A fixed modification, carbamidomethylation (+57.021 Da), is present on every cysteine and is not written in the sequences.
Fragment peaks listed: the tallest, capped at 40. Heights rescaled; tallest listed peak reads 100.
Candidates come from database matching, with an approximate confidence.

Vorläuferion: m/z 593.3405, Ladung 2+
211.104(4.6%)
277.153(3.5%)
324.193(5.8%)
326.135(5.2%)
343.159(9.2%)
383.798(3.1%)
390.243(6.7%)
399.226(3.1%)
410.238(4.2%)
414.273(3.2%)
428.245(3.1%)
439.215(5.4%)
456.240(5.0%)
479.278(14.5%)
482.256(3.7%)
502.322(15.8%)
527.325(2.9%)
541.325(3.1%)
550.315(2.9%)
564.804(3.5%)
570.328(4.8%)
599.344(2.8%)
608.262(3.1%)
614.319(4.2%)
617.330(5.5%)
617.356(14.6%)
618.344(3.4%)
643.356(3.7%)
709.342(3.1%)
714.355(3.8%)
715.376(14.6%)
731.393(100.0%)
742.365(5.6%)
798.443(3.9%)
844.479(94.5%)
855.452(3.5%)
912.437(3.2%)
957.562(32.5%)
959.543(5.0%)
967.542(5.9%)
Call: EVILNDLLEK
Assignment confidence: 0.99
Modified residues: none; Elemental formula: C53H92N12O18; Calculated monoisotopic mass: 1184.6653 Da; Precursor mass error: +1.0 ppm; Share of listed intensity explained: 69%; Bond coverage: 5 of 9; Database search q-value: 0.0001
Ion assignments: b2-H2O+ (211.10) | b3-H2O+ (324.19) | internal-LND (343.16) | y8++ (479.28) | y4+ (502.32) | y5-H2O+ (599.34) | y5+ (617.36) | y6+ (731.39) | y7+ (844.48) | y8+ (957.56)

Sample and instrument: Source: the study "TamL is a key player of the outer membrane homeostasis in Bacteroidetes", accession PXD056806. Organism of origin: Flavobacterium johnsoniae. The sample: medium: CYE medium. The digest was prepared with trypsin. MS/MS acquired on timsTOF Pro.